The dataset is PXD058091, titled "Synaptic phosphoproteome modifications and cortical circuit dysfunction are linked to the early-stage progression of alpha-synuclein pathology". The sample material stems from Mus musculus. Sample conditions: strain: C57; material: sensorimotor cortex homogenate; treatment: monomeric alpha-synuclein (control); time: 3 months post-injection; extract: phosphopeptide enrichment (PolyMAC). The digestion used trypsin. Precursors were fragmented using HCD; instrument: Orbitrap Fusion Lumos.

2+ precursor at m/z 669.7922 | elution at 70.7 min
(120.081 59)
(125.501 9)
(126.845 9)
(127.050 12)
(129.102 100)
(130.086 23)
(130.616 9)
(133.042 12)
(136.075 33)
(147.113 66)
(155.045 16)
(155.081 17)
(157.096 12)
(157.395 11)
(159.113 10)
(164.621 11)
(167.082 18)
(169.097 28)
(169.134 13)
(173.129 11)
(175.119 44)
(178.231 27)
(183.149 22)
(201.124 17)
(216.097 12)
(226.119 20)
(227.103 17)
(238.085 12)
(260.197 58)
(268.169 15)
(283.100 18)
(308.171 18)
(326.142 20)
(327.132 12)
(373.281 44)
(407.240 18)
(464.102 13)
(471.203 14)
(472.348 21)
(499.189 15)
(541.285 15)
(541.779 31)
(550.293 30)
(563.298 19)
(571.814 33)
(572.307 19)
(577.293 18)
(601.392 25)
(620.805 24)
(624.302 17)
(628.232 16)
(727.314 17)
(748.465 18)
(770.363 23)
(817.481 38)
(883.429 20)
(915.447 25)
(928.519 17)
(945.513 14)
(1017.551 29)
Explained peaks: [(120.081, "F immonium"), (129.102, "y1-H2O"), (130.086, "y1-NH3"), (147.113, "y1"), (260.197, "y2"), (326.142, "b4-H3PO4"), (373.281, "y3"), (472.348, "y4"), (601.392, "y5"), (620.805, "prec-H3PO4++"), (748.465, "y6"), (817.481, "y7-H3PO4")]
Proposed sequence: AS[Phospho]GQS[Phospho]FEVILK (99%)
Chemical formula: C53H89N13O23P2; Precursor error: +2.2 ppm; Bonds covered: 6 of 10; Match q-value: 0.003; Neutral mass: 1337.570 Da; Residues the ladder does not order: A1-S5